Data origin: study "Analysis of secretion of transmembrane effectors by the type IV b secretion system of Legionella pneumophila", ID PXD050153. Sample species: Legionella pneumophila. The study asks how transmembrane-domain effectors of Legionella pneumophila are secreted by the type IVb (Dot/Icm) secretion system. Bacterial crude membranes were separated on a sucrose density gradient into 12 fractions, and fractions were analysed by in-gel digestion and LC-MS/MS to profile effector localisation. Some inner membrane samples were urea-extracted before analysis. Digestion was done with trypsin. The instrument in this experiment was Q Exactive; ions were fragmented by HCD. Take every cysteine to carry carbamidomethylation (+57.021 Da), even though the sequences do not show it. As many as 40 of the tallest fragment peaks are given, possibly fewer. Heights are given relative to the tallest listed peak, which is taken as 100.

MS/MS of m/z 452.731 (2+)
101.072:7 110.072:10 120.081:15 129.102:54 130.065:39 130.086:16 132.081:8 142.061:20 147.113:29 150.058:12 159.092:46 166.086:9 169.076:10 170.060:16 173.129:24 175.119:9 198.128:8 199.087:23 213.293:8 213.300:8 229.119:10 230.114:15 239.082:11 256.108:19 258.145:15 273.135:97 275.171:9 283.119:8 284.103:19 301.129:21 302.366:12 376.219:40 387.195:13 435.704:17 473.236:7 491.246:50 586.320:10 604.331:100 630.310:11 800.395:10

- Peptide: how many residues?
  Length: 7 residues.

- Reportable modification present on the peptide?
  No modifications to list.

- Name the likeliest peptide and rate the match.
  NWLDTQK (0.99)

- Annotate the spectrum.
  147.113	y1
275.171	y2
376.219	y3
491.246	y4
604.331	y5
301.129	b2
129.102	y1-H2O
130.086	y1-NH3
258.145	y2-NH3
473.236	y4-H2O
586.320	y5-H2O
387.195	y6-NH3++
283.119	b2-H2O
284.103	b2-NH3
273.135	a2
229.119	int(LD)
230.114	int(TQ)
101.072	Imm-Q
159.092	Imm-W

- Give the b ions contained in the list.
  b2.

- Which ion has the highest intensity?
  The m/z 604.331 peak is y5, meaning the last 5 residues (LDTQK), charge 1+.

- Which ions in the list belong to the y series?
  y1, y2, y3, y4 and y5.